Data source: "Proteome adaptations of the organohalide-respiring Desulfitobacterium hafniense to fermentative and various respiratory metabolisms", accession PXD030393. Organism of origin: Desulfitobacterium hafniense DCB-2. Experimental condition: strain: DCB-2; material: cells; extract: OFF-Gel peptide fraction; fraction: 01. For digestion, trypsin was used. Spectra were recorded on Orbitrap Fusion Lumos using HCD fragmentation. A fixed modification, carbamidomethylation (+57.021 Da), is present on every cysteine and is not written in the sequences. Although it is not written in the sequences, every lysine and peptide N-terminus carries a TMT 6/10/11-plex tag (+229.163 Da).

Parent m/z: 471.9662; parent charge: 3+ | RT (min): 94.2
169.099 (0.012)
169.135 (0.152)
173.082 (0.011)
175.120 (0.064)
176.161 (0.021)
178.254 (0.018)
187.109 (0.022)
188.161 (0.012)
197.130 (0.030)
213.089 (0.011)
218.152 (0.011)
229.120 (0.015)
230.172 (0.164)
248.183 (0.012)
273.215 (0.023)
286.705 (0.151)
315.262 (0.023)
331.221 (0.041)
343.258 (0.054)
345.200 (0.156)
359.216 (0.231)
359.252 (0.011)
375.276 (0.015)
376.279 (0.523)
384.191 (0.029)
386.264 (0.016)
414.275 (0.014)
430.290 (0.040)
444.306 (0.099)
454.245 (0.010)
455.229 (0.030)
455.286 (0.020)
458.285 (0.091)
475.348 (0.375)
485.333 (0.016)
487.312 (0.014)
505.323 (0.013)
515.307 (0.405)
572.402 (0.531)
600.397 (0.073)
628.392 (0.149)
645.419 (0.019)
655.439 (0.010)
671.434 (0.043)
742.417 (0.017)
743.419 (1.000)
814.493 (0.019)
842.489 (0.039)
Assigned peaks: 376.28 y1 +K; 475.35 y2 +V; 572.40 y3 +P; 286.71 y3 2+; 345.20 b1 +D; 458.29 b2 +L; 515.31 b3 +G; 628.39 b4 +I; 743.42 b5 +D; 842.49 b6 +V; 359.25 y1-NH3; 430.29 a2; 487.31 a3; 600.40 a4; 814.49 a6; 169.14 int. VP-CO; 197.13 int. VP; 229.12 int. ID; 230.17 tag ion
Top candidate: DLGIDVPVK
ID confidence: 0.99
Mods: only the fixed ones; Molecular formula: C59[13C]8H114N12[15N]2O18; Calculated mass: 1412.8645 Da; Precursor error: +8.7 ppm; Explained intensity: 81%; Bond coverage: 8 of 8; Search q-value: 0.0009; From protein: Cobalamin B12-binding domain protein (Dhaf_0720, B8FVZ8); Location: 122-130; Protein's organism: Desulfitobacterium hafniense; Neutral mass: 1412.877 Da; Specificity: one end was not made by the enzyme